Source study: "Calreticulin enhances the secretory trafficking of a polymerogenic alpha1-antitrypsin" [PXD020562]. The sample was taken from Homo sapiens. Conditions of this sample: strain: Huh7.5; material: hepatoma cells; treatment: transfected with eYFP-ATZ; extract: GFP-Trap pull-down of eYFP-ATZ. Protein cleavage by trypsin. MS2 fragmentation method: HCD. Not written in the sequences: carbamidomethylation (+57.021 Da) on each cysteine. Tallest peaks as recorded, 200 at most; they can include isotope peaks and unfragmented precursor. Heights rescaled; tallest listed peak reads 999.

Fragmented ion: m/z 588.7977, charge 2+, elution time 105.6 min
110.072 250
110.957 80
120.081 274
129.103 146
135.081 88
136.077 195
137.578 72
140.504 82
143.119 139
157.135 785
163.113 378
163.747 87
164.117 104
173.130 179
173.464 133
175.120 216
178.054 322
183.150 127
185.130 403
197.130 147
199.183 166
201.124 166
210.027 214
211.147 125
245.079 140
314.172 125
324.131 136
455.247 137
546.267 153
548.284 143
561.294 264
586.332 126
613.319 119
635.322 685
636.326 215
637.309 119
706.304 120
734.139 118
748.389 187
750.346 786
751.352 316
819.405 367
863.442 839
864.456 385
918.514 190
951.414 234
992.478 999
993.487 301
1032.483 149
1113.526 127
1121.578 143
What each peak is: [(175.120, "y1"), (548.284, "y4"), (635.322, "y5"), (750.346, "y6"), (863.442, "y7"), (992.478, "y8"), (185.130, "b2"), (314.172, "b3"), (157.135, "a2"), (136.077, "imm Y"), (636.326, "y5 isotope"), (751.352, "y6 isotope"), (993.487, "y8 isotope")]
Best hit: ALELDSN(-17.03)LYR
Confidence in the match: 70%
Other contenders: none
Observed mass: 1175.581 Da